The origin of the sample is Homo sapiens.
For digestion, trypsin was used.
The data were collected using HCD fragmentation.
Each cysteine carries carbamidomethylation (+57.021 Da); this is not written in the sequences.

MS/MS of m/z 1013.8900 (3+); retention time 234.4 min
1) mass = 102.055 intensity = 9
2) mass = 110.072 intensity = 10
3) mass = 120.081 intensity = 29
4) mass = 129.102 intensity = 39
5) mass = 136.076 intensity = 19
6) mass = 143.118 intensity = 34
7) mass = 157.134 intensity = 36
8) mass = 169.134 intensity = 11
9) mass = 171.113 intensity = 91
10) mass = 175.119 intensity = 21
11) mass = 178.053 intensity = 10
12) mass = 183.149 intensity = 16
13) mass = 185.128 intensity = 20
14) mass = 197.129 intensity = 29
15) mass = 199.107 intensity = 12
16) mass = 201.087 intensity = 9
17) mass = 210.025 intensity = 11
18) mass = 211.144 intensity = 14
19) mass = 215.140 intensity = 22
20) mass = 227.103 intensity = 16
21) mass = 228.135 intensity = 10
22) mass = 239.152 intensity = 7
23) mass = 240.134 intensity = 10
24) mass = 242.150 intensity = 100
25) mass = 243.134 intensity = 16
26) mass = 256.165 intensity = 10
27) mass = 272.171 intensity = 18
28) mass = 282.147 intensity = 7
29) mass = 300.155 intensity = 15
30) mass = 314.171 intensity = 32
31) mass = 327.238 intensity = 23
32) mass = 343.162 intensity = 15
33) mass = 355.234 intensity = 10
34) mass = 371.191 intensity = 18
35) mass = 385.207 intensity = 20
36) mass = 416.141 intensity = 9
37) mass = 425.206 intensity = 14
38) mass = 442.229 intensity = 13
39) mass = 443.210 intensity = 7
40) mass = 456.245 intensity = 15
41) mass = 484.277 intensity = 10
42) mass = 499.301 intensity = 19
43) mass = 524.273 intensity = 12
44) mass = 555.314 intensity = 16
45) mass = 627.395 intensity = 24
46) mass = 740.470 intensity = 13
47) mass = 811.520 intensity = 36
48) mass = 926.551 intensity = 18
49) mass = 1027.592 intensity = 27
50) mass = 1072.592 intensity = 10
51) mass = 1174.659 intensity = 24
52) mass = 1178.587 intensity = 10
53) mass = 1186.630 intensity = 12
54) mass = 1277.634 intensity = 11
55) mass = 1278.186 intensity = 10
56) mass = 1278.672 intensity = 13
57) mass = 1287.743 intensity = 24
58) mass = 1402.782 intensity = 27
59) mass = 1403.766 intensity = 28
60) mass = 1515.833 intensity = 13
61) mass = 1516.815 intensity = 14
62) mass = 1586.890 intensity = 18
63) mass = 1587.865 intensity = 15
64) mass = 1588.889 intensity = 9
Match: VAAIEALNDGELQKAIDLFTDAIKLNPR at M+1
Estimated confidence: 75%
Other candidates: VAAIEALN(+0.98)DGELQKAIDLFTDAIKLNPR 10%; VAAIEALNDGELQ(+0.98)KAIDLFTDAIKLNPR 5%
Measured neutral mass: 3038.648 Da (M+1 peak)
Peak annotations (first sequence):
1) mass = 102.055 intensity = 9 ann = imm E
2) mass = 110.072 intensity = 10 ann = ?
3) mass = 120.081 intensity = 29 ann = imm F
4) mass = 129.102 intensity = 39 ann = ?
5) mass = 136.076 intensity = 19 ann = ?
6) mass = 143.118 intensity = 34 ann = a2
7) mass = 157.134 intensity = 36 ann = internal-AI-CO
8) mass = 169.134 intensity = 11 ann = ?
9) mass = 171.113 intensity = 91 ann = b2
10) mass = 175.119 intensity = 21 ann = y1
11) mass = 178.053 intensity = 10 ann = ?
12) mass = 183.149 intensity = 16 ann = ?
13) mass = 185.128 intensity = 20 ann = internal-AI
14) mass = 197.129 intensity = 29 ann = ?
15) mass = 199.107 intensity = 12 ann = ?
16) mass = 201.087 intensity = 9 ann = internal-EA
17) mass = 210.025 intensity = 11 ann = ?
18) mass = 211.144 intensity = 14 ann = ?
19) mass = 215.140 intensity = 22 ann = internal-IE-CO
20) mass = 227.103 intensity = 16 ann = ?
21) mass = 228.135 intensity = 10 ann = internal-LN
22) mass = 239.152 intensity = 7 ann = ?
23) mass = 240.134 intensity = 10 ann = ?
24) mass = 242.150 intensity = 100 ann = b3
25) mass = 243.134 intensity = 16 ann = internal-IE
26) mass = 256.165 intensity = 10 ann = internal-AAI
27) mass = 272.171 intensity = 18 ann = y2
28) mass = 282.147 intensity = 7 ann = internal-GEL-H2O
29) mass = 300.155 intensity = 15 ann = internal-GEL
30) mass = 314.171 intensity = 32 ann = internal-AIE
31) mass = 327.238 intensity = 23 ann = a4
32) mass = 343.162 intensity = 15 ann = internal-LND
33) mass = 355.234 intensity = 10 ann = b4
34) mass = 371.191 intensity = 18 ann = internal-ELQ
35) mass = 385.207 intensity = 20 ann = internal-AAIE
36) mass = 416.141 intensity = 9 ann = internal-NDGE
37) mass = 425.206 intensity = 14 ann = ?
38) mass = 442.229 intensity = 13 ann = ?
39) mass = 443.210 intensity = 7 ann = ?
40) mass = 456.245 intensity = 15 ann = ?
41) mass = 484.277 intensity = 10 ann = b5
42) mass = 499.301 intensity = 19 ann = y4
43) mass = 524.273 intensity = 12 ann = ?
44) mass = 555.314 intensity = 16 ann = b6
45) mass = 627.395 intensity = 24 ann = y5
46) mass = 740.470 intensity = 13 ann = y6
47) mass = 811.520 intensity = 36 ann = y7
48) mass = 926.551 intensity = 18 ann = y8
49) mass = 1027.592 intensity = 27 ann = y9
50) mass = 1072.592 intensity = 10 ann = ?
51) mass = 1174.659 intensity = 24 ann = y10
52) mass = 1178.587 intensity = 10 ann = ?
53) mass = 1186.630 intensity = 12 ann = ?
54) mass = 1277.634 intensity = 11 ann = ?
55) mass = 1278.186 intensity = 10 ann = y23++
56) mass = 1278.672 intensity = 13 ann = ?
57) mass = 1287.743 intensity = 24 ann = y11
58) mass = 1402.782 intensity = 27 ann = y12
59) mass = 1403.766 intensity = 28 ann = ?
60) mass = 1515.833 intensity = 13 ann = ?
61) mass = 1516.815 intensity = 14 ann = ?
62) mass = 1586.890 intensity = 18 ann = y14
63) mass = 1587.865 intensity = 15 ann = ?
64) mass = 1588.889 intensity = 9 ann = ?